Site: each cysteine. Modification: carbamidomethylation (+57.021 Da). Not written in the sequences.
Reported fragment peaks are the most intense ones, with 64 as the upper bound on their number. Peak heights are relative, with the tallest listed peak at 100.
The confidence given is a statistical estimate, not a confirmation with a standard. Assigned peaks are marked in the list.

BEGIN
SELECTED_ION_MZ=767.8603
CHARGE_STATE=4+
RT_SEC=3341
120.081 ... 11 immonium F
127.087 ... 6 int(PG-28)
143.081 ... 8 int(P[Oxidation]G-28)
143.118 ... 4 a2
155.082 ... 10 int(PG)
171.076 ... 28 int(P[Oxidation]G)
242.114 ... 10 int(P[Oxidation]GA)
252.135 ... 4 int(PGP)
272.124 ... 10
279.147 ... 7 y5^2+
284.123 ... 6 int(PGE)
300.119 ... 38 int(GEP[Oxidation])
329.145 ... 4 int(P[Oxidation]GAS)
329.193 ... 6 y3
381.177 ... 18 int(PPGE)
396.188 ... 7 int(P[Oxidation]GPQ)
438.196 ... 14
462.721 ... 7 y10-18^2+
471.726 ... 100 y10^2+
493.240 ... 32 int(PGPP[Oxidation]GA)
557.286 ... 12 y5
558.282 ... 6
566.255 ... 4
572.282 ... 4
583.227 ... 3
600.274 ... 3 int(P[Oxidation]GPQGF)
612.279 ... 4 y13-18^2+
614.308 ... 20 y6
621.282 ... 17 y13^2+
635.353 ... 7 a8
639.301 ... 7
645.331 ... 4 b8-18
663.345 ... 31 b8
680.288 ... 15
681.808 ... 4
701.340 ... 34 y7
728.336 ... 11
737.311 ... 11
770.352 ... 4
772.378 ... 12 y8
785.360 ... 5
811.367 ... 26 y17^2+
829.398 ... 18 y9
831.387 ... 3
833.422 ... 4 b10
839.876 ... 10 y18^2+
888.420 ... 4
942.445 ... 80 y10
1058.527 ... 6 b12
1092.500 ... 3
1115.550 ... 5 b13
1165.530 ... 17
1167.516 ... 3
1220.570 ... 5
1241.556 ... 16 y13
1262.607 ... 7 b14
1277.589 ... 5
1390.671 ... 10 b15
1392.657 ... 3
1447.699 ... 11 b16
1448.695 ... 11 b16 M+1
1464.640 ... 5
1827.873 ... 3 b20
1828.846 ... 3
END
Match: GLPGPP[Oxidation]GAP[Oxidation]GPQGFQGPPGEP[Oxidation]GEP[Oxidation]GASGPMGPR
Reliability: very low
Runners-up: GLP[Oxidation]GPPGAP[Oxidation]GPQGFQGPPGEP[Oxidation]GEP[Oxidation]GASGPMGPR, very low
Too few site-determining ions to place the modification firmly.
Observed mass: 3067.412 Da

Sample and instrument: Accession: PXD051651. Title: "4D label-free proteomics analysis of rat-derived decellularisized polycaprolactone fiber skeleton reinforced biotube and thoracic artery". Origin (species): Rattus norvegicus. Experimental condition: material: decellularized polycaprolactone fiber reinforced biotube. Protease: trypsin. Setup: Orbitrap Fusion, HCD.